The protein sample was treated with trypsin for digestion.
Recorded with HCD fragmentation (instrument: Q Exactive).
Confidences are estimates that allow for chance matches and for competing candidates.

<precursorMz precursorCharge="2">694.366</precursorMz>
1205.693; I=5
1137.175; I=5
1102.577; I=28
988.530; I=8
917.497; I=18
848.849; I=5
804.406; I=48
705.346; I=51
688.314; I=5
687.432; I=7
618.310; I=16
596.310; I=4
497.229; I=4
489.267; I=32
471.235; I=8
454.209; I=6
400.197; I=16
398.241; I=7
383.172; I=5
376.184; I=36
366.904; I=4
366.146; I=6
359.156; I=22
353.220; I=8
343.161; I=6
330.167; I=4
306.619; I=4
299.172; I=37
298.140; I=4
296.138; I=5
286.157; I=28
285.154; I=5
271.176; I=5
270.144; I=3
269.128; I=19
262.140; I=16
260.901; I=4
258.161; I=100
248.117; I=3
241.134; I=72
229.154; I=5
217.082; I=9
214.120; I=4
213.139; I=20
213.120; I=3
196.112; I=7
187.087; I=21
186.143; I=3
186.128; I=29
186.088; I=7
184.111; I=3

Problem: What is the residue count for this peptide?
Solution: The peptide has 12 residues.

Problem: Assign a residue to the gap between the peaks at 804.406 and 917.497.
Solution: The two peaks differ by 113.091; this matches leucine or isoleucine (L/I), residue mass 113.084.

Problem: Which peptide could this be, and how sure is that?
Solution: WVNALVSELNDK
Chance of being right: 99%

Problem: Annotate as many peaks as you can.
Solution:
186.088 → internal NA
214.120 → internal VN
217.082 → internal SE
258.161 → a2
262.140 → y2
285.154 → internal VNA
286.157 → b2
299.172 → internal NAL
330.167 → internal SEL
343.161 → internal LND
359.156 → y3-NH3
376.184 → y3
383.172 → b3-NH3
398.241 → internal VNAL
400.197 → b3
454.209 → b4-NH3
471.235 → b4
489.267 → y4
618.310 → y5
688.314 → y6-NH3
705.346 → y6
804.406 → y7
917.497 → y8
988.530 → y9
1102.577 → y10

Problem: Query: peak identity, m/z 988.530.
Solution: Ion: y9. m/z: 988.530. Corresponds to the last 9 residues (ALVSELNDK), charge 1+.